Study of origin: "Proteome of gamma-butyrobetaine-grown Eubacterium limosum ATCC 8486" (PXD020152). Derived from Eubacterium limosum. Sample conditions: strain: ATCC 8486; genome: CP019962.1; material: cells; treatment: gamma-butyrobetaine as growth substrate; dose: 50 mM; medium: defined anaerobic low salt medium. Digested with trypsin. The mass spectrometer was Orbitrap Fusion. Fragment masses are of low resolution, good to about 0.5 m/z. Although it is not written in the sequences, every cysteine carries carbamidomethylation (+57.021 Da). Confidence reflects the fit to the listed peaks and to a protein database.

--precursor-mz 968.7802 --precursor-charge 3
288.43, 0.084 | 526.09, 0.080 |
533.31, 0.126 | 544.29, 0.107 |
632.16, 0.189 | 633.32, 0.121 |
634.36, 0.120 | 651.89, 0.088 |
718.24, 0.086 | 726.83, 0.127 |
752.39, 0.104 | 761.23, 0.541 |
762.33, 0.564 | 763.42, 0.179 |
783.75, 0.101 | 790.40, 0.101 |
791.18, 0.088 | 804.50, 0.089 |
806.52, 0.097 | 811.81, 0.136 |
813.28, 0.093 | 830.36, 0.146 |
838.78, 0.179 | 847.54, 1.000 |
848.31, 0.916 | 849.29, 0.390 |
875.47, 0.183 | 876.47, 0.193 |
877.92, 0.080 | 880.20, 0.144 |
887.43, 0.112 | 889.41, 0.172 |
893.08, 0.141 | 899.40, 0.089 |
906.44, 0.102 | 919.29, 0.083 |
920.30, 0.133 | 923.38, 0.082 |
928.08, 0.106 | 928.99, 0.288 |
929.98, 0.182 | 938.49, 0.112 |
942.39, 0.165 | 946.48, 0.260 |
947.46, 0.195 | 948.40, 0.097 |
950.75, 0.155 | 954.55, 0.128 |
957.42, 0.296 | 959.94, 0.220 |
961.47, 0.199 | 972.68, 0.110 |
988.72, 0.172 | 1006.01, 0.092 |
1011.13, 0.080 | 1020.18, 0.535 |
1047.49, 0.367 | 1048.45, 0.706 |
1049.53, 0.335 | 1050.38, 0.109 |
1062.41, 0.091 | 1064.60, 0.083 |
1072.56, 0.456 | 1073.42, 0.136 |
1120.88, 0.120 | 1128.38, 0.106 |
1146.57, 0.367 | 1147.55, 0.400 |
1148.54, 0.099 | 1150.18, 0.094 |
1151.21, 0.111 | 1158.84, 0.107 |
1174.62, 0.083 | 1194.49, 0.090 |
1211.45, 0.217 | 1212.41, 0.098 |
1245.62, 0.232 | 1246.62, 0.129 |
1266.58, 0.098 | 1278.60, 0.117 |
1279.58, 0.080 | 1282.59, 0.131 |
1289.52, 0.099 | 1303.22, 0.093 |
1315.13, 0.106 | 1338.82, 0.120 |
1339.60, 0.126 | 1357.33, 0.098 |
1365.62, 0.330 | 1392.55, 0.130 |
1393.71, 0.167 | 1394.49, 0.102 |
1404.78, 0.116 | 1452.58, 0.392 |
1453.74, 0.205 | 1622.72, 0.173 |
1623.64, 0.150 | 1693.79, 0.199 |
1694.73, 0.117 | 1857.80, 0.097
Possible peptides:
  VEAYGTMDEANSAIGLAYSLSEDNDIR (confidence 0.99)
Formula: C122H190N32O48S
Calculated mass: 2903.3131 Da
Error: +2.0 ppm
Explained intensity: 36%
Neutral mass: 2903.319 Da
Residues whose order the peaks leave open: V1-E2, Y4-M7, D8-A10, N11-A13, I14-L16, L20-S21, D23-I26
Assignments:
632.16	y5+
726.83	y13++ or b14++
752.39	b7+
761.23	y6+
783.75	y14++
811.81	b16++
830.36	y7-H2O+
847.54	b17++
919.29	y17++
928.99	b18++
961.47	y8+
972.68	b19++
1048.45	y9+
1049.53	y9+ iso1
1072.56	b21++
1194.49	b23++ or y10-NH3+
1211.45	y10+
1212.41	y10+ iso1
1282.59	y11+
1303.22	y24++
1338.82	y25++
1339.60	b13+
1365.62	b26++
1452.58	y13+ or b14+
1622.72	b16+
1623.64	b16+ iso1
1693.79	b17+
1694.73	b17+ iso1